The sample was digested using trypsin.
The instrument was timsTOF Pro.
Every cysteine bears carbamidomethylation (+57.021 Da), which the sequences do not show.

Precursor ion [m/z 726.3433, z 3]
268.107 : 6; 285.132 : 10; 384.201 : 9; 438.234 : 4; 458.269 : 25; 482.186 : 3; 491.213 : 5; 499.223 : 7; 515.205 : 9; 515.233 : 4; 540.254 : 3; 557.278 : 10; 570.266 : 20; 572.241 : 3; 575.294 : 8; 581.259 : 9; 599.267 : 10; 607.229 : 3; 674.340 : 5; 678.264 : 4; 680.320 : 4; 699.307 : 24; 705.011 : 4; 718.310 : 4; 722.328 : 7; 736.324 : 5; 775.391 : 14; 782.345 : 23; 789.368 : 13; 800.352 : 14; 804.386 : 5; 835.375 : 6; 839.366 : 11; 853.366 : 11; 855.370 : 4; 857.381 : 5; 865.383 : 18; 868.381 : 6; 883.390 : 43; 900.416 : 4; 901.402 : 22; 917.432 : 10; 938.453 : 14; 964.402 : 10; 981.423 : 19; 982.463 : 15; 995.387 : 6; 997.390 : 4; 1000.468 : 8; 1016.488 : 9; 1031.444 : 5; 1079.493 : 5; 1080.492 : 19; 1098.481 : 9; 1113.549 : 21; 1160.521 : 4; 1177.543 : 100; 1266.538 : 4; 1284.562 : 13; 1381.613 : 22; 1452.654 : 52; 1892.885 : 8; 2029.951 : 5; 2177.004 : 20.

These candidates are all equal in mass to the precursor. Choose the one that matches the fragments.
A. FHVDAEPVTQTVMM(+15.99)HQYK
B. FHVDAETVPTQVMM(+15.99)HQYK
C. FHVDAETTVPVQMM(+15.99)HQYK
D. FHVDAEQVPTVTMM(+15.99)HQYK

Choice C (FHVDAETTVPVQMM(+15.99)HQYK). Matched b and y ions per candidate: 12 for A, 14 for B, 19 for C and 12 for D.

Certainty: very strong
Fragment assignments: y3 = 438.23 | y4 = 575.29 | y5 = 722.33 | y6 = 853.37 | y7 = 981.42 | y7²⁺ = 491.21 | y8 = 1080.49 | y9 = 1177.54 | y13²⁺ = 804.39 | y16 = 1892.89 | y17 = 2029.95 | b2 = 285.13 | b3 = 384.20 | b4 = 499.22 | b5 = 570.27 | b6 = 699.31 | b7 = 800.35 | b8 = 901.40 | b9 = 1000.47 | y4-H2O = 557.28 | y6-CH4SO = 789.37 | y7-CH4SO = 917.43 | y7-NH3 = 964.40 | y8-CH4SO = 1016.49 | y9-CH4SO = 1113.55 | y9-NH3 = 1160.52 | y11-H2O²⁺ = 680.32 | b7-H2O = 782.35 | b8-H2O = 883.39 | b9-H2O = 982.46 | b10-H2O²⁺ = 540.25 | prec-CH4SO³⁺ = 705.01 | prec = 2177.00
Likely also present: APWCYTTDPSVR [z=2] - y4 = 458.27 | b4 = 515.21 | y6 = 674.34 | b5 = 678.26 | y7 = 775.39 | y8 = 938.45 | b8 = 995.39 | y9 = 1098.48 | y10 = 1284.56 | y11 = 1381.61